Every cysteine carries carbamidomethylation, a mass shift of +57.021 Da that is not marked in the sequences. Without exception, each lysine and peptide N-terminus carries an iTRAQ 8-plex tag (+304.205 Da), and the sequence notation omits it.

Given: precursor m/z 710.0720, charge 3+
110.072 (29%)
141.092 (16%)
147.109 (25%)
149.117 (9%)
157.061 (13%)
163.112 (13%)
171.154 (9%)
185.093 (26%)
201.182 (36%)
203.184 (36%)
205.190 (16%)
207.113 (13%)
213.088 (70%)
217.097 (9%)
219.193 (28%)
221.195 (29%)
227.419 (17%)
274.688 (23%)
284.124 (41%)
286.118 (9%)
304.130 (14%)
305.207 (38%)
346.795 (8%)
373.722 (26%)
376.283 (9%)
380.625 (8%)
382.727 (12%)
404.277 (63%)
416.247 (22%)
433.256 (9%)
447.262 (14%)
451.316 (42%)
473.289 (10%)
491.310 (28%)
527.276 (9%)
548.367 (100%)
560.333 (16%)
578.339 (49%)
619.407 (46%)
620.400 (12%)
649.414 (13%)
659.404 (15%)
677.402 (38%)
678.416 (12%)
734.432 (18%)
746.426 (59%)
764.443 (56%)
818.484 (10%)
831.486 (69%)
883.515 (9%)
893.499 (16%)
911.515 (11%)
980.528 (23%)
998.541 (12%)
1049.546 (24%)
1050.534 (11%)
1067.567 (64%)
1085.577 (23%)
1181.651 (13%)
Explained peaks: y1 at 451.316 | y2 at 548.367 | y2++ at 274.688 | y3 at 619.407 | y4 at 734.432 | y5 at 831.486 | y5++ at 416.247 | b1 at 404.277 | b2 at 491.310 | b3 at 578.339 | b4 at 677.402 | b5 at 764.443 | b6 at 911.515 | b7 at 998.541 | b8 at 1085.577 | b3-H2O at 560.333 | b4-H2O at 659.404 | b5-H2O at 746.426 | b6-H2O at 893.499 | b7-H2O at 980.528 | b8-H2O at 1067.567 | a1 at 376.283 | a4 at 649.414 | a6 at 883.515 | internal PD-CO at 185.093 | internal PD at 213.088 | internal PDA at 284.124
Leading candidate: VSSVSFSSIVPDAPK (near certain, 99%)
Modified residues: only the fixed ones
Molecular formula: C82[13C]14H158N22[15N]2O29
Monoisotopic mass: 2127.2037 Da
Bonds covered: 13 of 14
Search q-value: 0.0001
Neutral mass: 2127.194 Da

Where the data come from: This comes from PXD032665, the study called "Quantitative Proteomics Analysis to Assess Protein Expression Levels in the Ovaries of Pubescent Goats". Biological source: Capra hircus. Experimental condition: strain: Anhui white goat; material: ovary; itraq mix: prepubertal and pubertal ovaries. Digestion of the proteins employed trypsin. The instrument in this experiment was Q Exactive HF.